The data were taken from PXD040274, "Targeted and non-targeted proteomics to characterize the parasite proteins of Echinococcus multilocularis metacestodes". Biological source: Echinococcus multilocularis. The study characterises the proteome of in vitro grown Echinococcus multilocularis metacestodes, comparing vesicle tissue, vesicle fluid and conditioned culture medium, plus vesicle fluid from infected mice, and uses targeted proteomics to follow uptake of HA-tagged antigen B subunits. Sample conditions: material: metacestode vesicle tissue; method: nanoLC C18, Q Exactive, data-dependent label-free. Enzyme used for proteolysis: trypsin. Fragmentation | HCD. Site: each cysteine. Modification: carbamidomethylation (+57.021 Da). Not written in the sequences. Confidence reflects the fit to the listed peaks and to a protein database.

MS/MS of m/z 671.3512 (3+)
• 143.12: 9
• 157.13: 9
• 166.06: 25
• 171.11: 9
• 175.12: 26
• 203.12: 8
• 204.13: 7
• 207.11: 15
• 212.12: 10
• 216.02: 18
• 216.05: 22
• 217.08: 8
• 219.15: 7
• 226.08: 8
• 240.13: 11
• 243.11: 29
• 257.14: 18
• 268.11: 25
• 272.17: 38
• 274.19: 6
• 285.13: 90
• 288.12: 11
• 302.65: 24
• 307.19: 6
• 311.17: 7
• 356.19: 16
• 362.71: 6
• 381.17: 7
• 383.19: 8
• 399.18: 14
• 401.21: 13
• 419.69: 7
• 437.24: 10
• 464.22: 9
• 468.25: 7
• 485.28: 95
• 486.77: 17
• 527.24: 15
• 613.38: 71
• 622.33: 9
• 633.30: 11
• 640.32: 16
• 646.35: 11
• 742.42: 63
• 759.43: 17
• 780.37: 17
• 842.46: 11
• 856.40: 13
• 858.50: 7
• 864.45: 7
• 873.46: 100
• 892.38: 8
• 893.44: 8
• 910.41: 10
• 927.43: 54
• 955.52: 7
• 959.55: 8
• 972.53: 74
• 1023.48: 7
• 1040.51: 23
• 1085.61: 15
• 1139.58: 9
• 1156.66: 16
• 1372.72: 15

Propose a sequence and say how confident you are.
FHNQLSEAIVMEKPNVR
Posterior probability: 99%
Alternatives: n/a

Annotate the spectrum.
175.12 -> y1, 217.08 -> int. SE, 243.11 -> int. NQ, 257.14 -> a2, 274.19 -> y2, 285.13 -> b2, 288.12 -> int. SEA, 307.19 -> y5++, 311.17 -> int. PNV, 356.19 -> int. NQL, 362.71 -> y6-H2O++, 381.17 -> b3-H2O, 399.18 -> b3, 401.21 -> int. LSEA, 419.69 -> b7-H2O++, 437.24 -> y7++, 464.22 -> b8++, 468.25 -> y4-NH3, 485.28 -> y4, 486.77 -> y8++, 527.24 -> b4, 613.38 -> y5, 622.33 -> y16+++, 640.32 -> b5, 742.42 -> y6, 856.40 -> b7, 864.45 -> y15++, 873.46 -> y7, 910.41 -> b8-NH3, 927.43 -> b8, 955.52 -> y8-NH3, 972.53 -> y8, 1023.48 -> b9-NH3, 1040.51 -> b9, 1085.61 -> y9, 1139.58 -> b10, 1156.66 -> y10, 1372.72 -> y12